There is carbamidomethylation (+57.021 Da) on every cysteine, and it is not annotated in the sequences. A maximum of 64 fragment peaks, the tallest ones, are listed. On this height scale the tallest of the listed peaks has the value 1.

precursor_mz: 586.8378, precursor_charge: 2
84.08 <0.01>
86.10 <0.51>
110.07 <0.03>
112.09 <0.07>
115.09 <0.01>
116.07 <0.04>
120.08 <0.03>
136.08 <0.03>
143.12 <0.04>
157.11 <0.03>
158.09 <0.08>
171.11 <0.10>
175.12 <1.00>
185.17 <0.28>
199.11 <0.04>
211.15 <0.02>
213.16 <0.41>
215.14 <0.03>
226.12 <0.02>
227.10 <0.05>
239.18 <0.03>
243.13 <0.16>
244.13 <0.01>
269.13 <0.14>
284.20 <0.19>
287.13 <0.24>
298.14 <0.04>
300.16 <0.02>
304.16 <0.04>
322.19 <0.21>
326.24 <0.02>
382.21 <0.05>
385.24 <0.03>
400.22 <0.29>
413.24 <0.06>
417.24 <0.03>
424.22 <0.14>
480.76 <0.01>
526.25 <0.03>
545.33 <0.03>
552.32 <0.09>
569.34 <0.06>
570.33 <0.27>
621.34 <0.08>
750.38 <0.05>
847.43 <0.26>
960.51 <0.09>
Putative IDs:
1. IVLPEALDFR	high
Calculated monoisotopic mass: 1171.6601 Da; Intensity explained: 63%; Bonds covered: 6 of 9; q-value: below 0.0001; Protein's organism: Paracoccus denitrificans; Neutral mass: 1171.661 Da; Residues whose order the peaks leave open: I1-V2, A6-D8
Ion assignments:
  175.12 y1 +R
  322.19 y2 +F
  621.34 y5 +ALD
  750.38 y6 +E
  847.43 y7 +P
  424.22 y7²⁺
  960.51 y8 +L
  480.76 y8²⁺
  213.16 b2 +IV
  326.24 b3 +L
  157.11 y1-H2O
  158.09 y1-NH3
  185.17 a2
  199.11 internal PE-CO
  211.15 internal LP
  227.10 internal PE
  298.14 internal PEA
  300.16 internal ALD
  526.25 internal PEALD
  86.10 imm L/I
  112.09 imm R-NH3
  120.08 imm F

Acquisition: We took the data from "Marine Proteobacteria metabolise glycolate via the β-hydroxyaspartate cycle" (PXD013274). The sample material stems from Paracoccus denitrificans PD1222. Sample conditions: strain: PD1222; material: cells; time: mid-exponential phase; extract: SDS lysate, tryptic peptides (SP3). Enzymatic digestion was performed using trypsin. Run on Q Exactive.